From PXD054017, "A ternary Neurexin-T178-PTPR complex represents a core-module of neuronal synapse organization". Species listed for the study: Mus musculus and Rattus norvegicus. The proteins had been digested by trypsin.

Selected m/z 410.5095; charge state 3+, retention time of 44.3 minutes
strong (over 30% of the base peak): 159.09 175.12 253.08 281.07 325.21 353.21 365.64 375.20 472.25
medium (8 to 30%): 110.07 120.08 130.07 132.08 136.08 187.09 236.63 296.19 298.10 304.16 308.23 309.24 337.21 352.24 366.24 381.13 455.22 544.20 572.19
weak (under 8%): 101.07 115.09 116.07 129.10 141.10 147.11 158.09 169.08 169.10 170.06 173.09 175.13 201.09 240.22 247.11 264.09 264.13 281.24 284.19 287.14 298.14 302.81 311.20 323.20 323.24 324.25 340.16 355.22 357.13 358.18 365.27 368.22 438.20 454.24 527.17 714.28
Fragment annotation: y1 +R = 175.12, y2 +E = 304.16, y3 +A = 375.20, y4 +P = 472.25, y4²⁺ = 236.63, b2 +C(pyrocam)H = 281.07, b4 +QY = 572.19, y1-NH3 = 158.09, y2-NH3 = 287.14, y3-NH3 = 358.18, y4-H2O = 454.24, y4-NH3 = 455.22, a2 = 253.08, a3 = 381.13, a4 = 544.20, PA-CO internal = 141.10, PA internal = 169.10, AE-CO internal = 173.09, AE internal = 201.09, PAE internal = 298.14, imm(Q) = 101.07, imm(H) = 110.07, imm(Y) = 136.08, imm(W) = 159.09
Call: C(pyrocam)HQYWPAER - 75%